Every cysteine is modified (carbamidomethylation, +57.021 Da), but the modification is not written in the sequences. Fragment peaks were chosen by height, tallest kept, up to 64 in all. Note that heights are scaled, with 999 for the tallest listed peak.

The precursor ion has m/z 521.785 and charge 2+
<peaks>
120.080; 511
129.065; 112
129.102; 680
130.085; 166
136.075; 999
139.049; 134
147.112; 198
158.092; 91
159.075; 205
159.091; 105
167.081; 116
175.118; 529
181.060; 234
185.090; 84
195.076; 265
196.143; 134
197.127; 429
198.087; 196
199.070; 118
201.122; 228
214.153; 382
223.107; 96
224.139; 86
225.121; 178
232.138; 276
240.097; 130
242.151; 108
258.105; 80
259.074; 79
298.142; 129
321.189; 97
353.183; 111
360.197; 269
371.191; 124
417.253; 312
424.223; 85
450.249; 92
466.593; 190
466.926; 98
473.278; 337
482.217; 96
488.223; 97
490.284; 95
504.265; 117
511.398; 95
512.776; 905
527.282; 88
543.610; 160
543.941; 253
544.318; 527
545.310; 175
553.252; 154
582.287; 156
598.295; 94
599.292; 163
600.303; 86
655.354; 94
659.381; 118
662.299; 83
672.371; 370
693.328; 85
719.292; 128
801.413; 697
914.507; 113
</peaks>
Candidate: QLEQAIQGR
Assignment confidence: 99%
PTMs: none
Elemental formula: C43H75N15O15
Calculated mass: 1041.5567 Da
Intensity explained: 40%
Backbone bonds with an ion: 8 of 8
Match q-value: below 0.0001
Precursor neutral mass: 1041.555 Da
Matched peaks:
y1	175.118
y2	232.138
y3	360.197
y4	473.278
y5	544.318
y6	672.371
y7	801.413
y8	914.507
b2	242.151
b3	371.191
y1-NH3	158.092
y5-NH3	527.282
y6-NH3	655.354
b2-H2O	224.139
b2-NH3	225.121
b3-H2O	353.183
b4-NH3	482.217
b5-NH3	553.252
a2	214.153
p-H2O++	512.776

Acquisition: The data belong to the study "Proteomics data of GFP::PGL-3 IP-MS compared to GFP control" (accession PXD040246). The sample was prepared from Caenorhabditis elegans. Conditions of this sample: material: embryos; treatment: heat stress (26 °C); extract: GFP-Trap immunoprecipitation. Digestion was done with trypsin. Precursors were fragmented using HCD; instrument: Orbitrap Exploris 480.